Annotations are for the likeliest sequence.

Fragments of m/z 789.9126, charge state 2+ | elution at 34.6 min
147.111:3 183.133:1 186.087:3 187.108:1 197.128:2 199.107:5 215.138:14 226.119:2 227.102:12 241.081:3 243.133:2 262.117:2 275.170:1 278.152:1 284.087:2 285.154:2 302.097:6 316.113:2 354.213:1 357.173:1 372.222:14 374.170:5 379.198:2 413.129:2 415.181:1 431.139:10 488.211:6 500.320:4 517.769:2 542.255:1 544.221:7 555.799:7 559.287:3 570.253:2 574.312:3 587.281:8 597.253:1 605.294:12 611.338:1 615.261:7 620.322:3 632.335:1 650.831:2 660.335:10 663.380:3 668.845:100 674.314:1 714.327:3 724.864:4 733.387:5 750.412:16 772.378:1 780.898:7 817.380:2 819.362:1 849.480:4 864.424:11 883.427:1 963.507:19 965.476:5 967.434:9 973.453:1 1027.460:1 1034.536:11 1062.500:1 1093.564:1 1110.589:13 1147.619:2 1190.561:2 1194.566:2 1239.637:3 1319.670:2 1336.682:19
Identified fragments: 147.111 is y1, 187.108 is int. VS, 199.107 is int. PE-28, 215.138 is a2, 226.119 is int. PQ, 227.102 is int. PE, 243.133 is b2, 262.117 is int. FN, 275.170 is y2, 354.213 is y3-18, 372.222 is y3, 374.170 is int. PEF, 379.198 is int. SYK, 488.211 is int. PEFN, 500.320 is y4, 555.799 is y9^2, 587.281 is int. PEFNV, 620.322 is y10^2, 660.335 is y11-17^2, 663.380 is y5, 668.845 is y11^2, 674.314 is int. PEFNVS, 733.387 is y6-17, 750.412 is y6, 780.898 is precursor-18^2, 849.480 is y7, 1093.564 is y9-17, 1110.589 is y9, 1190.561 is b10-17, 1239.637 is y10, 1319.670 is y11-17, 1336.682 is y11
Best hit: EIPEFNVSYKPQK
Chance of being right: 99%
Modifications: none
Calculated monoisotopic mass: 1577.8090 Da
Mass error: +1.1 ppm
Matched intensity: 64%
Bond coverage: 10 of 12
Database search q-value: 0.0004
From protein: ABC transporter E family member 2 (ABCE2, Q8LPJ4)
Residues: 409-421
Protein's organism: Arabidopsis thaliana
Residues the ladder does not order: E1-I2, F5-N6

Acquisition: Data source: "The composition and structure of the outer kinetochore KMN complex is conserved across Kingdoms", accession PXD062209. The sample was prepared from Arabidopsis thaliana. Sample conditions: material: cell suspension culture; extract: GSrhino affinity purification, on-bead digest. The peptides result from digestion with trypsin. Note that the instrument was Q Exactive.